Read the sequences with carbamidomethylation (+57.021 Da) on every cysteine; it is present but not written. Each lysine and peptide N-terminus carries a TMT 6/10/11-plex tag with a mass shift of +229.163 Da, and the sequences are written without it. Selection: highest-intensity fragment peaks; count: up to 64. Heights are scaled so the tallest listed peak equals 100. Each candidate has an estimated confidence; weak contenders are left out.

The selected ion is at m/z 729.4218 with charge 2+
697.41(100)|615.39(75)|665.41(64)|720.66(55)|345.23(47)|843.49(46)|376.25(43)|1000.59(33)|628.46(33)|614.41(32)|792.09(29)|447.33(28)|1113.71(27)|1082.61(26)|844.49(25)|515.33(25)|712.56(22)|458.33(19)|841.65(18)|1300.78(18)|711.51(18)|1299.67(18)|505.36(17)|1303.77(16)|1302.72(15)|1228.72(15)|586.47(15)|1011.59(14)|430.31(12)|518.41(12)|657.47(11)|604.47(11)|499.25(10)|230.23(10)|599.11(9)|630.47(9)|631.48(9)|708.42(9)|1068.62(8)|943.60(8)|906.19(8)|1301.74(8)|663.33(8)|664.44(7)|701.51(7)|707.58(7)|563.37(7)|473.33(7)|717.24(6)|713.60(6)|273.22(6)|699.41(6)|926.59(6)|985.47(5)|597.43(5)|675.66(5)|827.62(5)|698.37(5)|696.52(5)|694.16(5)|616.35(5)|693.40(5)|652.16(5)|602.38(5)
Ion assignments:
ion	m/z
y1 +K	376.25
y2 +A	447.33
y3 +A	518.41
y4 +P	615.39
y6 +DN	844.49
y7 +V	943.60
y8 +G	1000.59
y9 +I	1113.71
b1 +N[Deamidated]	345.23
b2 +I	458.33
b3 +G	515.33
b4 +V	614.41
b6 +DN	843.49
b8 +PA	1011.59
b9 +A	1082.61
y6-NH3	827.62
y7-NH3	926.59
a4	586.47
a5	701.51
a2 or y2-NH3	430.31
parent-H2O^2	720.66
y4 isotope	616.35
Call: N[Deamidated]IGVDNPAAK (99%)
Modified residues: deamidation on N1; Calculated monoisotopic mass: 1456.8291 Da; Intensity explained: 49%; Taxon: Homo sapiens; Observed mass: 1456.829 Da

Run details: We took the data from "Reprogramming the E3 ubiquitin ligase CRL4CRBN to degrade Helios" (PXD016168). Taxon: Homo sapiens. Experimental condition: run type: fraction series; strain: Jurkat; material: cells; health: T-cell acute lymphoblastic leukemia cell line; time: 4 hours; tmt channels: vehicle (DMSO) x3, ALV1 1 µM, ALV2 1 µM; fraction: 10. enzyme=trypsin. Instrument = Orbitrap Fusion Lumos; fragmentation = CID. MS2 resolution: low (0.5 m/z tolerance).